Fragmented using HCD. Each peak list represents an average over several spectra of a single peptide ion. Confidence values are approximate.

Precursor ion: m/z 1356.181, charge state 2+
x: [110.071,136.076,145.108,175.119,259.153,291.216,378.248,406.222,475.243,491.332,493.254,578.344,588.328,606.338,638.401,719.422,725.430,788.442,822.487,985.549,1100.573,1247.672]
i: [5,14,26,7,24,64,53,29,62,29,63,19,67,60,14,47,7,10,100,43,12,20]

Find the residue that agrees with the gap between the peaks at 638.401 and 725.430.
The distance between the peaks is 87.029, which fits the residue mass of serine (S), 87.032.

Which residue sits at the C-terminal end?
K = lysine.

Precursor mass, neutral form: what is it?
2710.347 Da [(m/z − 1.00728) × 2].

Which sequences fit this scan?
{"(itraq4)-NFSILSTSNNQNFDYPSFLSK(itraq4)": "very strong, 99%"}

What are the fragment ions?
  136.076 imm(Y)
  145.108 whole tag
  259.153 b1
  291.216 y1
  378.248 y2
  406.222 b2
  475.243 b3-H2O
  491.332 y3
  493.254 b3
  578.344 a4
  588.328 b4-H2O
  606.338 b4
  638.401 y4
  719.422 b5
  725.430 y5
  788.442 b6-H2O
  822.487 y6
  985.549 y7
  1100.573 y8

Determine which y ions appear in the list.
y1, y2, y3, y4, y5, y6, y7 and y8.

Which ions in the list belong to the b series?
b1, b2, b3, b4 and b5.

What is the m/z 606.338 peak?
At m/z 606.338: b4, corresponding to the first 4 residues (NFSI), charge 1+.